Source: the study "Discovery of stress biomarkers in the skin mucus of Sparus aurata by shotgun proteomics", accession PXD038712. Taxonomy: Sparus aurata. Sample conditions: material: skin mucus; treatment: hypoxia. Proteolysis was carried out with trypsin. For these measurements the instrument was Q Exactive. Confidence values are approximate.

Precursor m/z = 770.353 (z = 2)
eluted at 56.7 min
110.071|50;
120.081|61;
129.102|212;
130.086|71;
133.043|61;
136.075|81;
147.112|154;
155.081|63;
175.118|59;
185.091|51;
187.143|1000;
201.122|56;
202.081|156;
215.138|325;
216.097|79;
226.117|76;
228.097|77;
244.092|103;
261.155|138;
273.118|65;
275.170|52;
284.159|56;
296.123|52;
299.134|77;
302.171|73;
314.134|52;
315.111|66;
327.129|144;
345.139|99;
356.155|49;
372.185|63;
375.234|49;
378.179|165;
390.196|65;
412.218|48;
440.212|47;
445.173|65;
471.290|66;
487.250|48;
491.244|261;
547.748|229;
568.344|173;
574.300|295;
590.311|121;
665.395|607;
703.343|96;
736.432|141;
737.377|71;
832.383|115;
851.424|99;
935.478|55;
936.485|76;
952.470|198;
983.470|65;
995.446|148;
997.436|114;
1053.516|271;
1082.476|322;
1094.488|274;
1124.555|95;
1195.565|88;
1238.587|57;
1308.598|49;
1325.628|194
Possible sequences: {"GDATLSYEEPVC(+57.02)AK": "99%"}
Mods: carbamidomethylation on C12
Formula: C65H102N16O25S
Theoretical neutral mass: 1538.6923 Da
Explained intensity: 28%
Stretches of unproven order: G1-A3, P10-V11, C12-A13
Ion assignments:
110.071|50 [?];
120.081|61 [?];
129.102|212 [y1-18];
130.086|71 [y1-17];
133.043|61 [imm. C(cam)];
136.075|81 [imm. Y];
147.112|154 [y1];
155.081|63 [?];
175.118|59 [?];
185.091|51 [?];
187.143|1000 [?];
201.122|56 [y2-17];
202.081|156 [?];
215.138|325 [?];
216.097|79 [a3];
226.117|76 [?];
228.097|77 [?];
244.092|103 [b3];
261.155|138 [?];
273.118|65 [?];
275.170|52 [?];
284.159|56 [?];
296.123|52 [?];
299.134|77 [?];
302.171|73 [?];
314.134|52 [?];
315.111|66 [?];
327.129|144 [b4-18];
345.139|99 [b4];
356.155|49 [?];
372.185|63 [?];
375.234|49 [?];
378.179|165 [y3];
390.196|65 [?];
412.218|48 [?];
440.212|47 [b5-18];
445.173|65 [?];
471.290|66 [?];
487.250|48 [?];
491.244|261 [?];
547.748|229 [?];
568.344|173 [?];
574.300|295 [y5];
590.311|121 [?];
665.395|607 [?];
703.343|96 [y6];
736.432|141 [?];
737.377|71 [?];
832.383|115 [y7];
851.424|99 [?];
935.478|55 [?];
936.485|76 [?];
952.470|198 [?];
983.470|65 [?];
995.446|148 [y8];
997.436|114 [?];
1053.516|271 [?];
1082.476|322 [y9];
1094.488|274 [?];
1124.555|95 [?];
1195.565|88 [y10];
1238.587|57 [?];
1308.598|49 [?];
1325.628|194 [?]
Further peaks fit a co-eluting peptide: TLSNATTNFVTENK, 2+, precursor 770.39. Ions: b2 215.138, y2 261.155, b3 302.171, y3 390.196, b5 487.250, y4 491.244, y5 590.311, y6 737.377, y7 851.424, y8 952.470, y9 1053.516, y10 1124.555, y12 1325.628